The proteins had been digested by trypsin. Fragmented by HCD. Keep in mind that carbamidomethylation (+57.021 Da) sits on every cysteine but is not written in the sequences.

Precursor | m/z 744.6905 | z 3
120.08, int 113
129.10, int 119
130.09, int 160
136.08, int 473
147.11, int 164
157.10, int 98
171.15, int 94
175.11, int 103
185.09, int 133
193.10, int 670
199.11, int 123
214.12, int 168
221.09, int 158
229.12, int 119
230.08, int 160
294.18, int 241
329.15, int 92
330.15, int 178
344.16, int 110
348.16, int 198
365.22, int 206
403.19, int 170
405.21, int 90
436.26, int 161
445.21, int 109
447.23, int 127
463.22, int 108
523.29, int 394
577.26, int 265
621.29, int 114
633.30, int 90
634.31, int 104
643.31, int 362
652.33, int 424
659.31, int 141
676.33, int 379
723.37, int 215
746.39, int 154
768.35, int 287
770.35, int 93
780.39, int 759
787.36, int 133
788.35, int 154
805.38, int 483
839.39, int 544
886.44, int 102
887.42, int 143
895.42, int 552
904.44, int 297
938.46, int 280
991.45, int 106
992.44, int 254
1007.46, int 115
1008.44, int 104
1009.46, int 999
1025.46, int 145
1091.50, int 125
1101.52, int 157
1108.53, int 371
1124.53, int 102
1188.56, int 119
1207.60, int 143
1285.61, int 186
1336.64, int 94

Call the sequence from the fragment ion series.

In neutral form, the 3+ precursor at m/z 744.6905 has a mass of 2231.050 Da.

Start at 19.018 (water plus a proton) and follow the y series from the C-terminus:
y1 147.11: +128.09 = K
y2 294.18: +147.07 = F
y3 365.22: +71.04 = A
y4 436.26: +71.04 = A
y5 523.29: +87.03 = S
y6 652.33: +129.04 = E
y7 723.37: +71.04 = A
y8 780.39: +57.02 = G
y9 895.42: +115.03 = D
y10 1009.46: +114.04 = N
y11 1108.53: +99.07 = V
y12 1207.60: +99.07 = V
y13 1336.64: +129.04 = E
Between the last y ion and the whole peptide (MH+): 895.42 = an unread stretch

b ladder, starting at 1.007 for a proton, read from the N-terminus:
b2 221.09: +220.08 = a gap that fits G + Y (order open)
b(n) 1025.46: +804.37 = an unread stretch
b(n) 1124.53: +99.07 = V

Given the precursor mass, the b ion at 221.09 and the y ion at 1336.64 break bonds that are 675.33 apart: an unread stretch

From these steps alone: [220.08][675.33]EVVNDGAESAAFK.

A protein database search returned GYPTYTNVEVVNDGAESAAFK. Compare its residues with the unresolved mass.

- GY: calculated 220.085, observed 220.08
- PTYTNV: calculated 675.323, observed 675.33
Total: 2231.038 Da calculated, 2231.050 Da from the precursor.

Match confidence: very strong
Identified fragments: 147.11 is y1 | 294.18 is y2 | 365.22 is y3 | 436.26 is y4 | 523.29 is y5 | 652.33 is y6 | 723.37 is y7 | 780.39 is y8 | 895.42 is y9 | 1009.46 is y10 | 1108.53 is y11 | 1207.60 is y12 | 1336.64 is y13 | 221.09 is b2 | 1025.46 is b9 | 1124.53 is b10 | 129.10 is y1-H2O | 130.09 is y1-NH3 | 991.45 is y10-H2O | 992.44 is y10-NH3 | 1091.50 is y11-NH3 | 1007.46 is b9-H2O | 1008.44 is b9-NH3 | 193.10 is a2 | 199.11 is int(PT) | 214.12 is int(NV) | 229.12 is int(VE) | 230.08 is int(ND) | 329.15 is int(VND) | 463.22 is int(PTYT) | 577.26 is int(PTYTN) | 676.33 is int(PTYTNV) | 120.08 is immonium F | 136.08 is immonium Y